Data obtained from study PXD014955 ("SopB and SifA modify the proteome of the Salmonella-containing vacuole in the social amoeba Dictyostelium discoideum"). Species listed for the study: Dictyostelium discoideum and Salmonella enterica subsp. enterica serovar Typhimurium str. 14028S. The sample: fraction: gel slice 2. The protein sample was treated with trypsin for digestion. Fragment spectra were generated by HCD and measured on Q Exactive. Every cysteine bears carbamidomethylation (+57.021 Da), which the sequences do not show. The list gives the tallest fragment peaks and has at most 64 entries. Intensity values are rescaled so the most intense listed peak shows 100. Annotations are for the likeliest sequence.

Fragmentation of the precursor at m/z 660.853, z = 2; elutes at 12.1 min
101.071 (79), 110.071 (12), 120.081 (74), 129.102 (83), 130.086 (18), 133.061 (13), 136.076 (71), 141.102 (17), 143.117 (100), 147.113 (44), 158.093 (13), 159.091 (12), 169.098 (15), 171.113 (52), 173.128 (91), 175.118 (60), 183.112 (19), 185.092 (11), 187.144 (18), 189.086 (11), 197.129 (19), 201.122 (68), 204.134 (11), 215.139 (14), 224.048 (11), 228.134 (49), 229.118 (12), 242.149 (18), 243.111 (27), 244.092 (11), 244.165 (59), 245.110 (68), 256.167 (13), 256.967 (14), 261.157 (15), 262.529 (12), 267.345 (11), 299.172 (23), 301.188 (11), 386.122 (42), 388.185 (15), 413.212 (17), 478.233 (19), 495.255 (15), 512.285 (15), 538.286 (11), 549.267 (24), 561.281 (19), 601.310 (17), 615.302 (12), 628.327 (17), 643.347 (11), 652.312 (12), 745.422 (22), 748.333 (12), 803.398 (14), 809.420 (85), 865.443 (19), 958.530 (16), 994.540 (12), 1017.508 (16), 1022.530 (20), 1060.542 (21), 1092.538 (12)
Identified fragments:
147.11 → y1 +K
244.17 → y2 +P
478.23 → y4 +SM(+15.99)
549.27 → y5 +A
809.42 → y7 +FL
1022.53 → y9 +NV
171.11 → b2 +AV
299.17 → b3 +Q
413.21 → b4 +N
512.29 → b5 +V
129.10 → y1-H2O
130.09 → y1-NH3
745.42 → y7-CH4SO
958.53 → y9-CH4SO
495.26 → b5-NH3
143.12 → a2
101.07 → immonium Q
120.08 → immonium F
Proposed peptide: AVQNVFLASM(+15.99)PK
Certainty: confident
Modifications: oxidation on M10; Formula: C59H97N15O17S; Calculated monoisotopic mass: 1319.6908 Da; Matched intensity: 43%; Backbone bonds with an ion: 8 of 11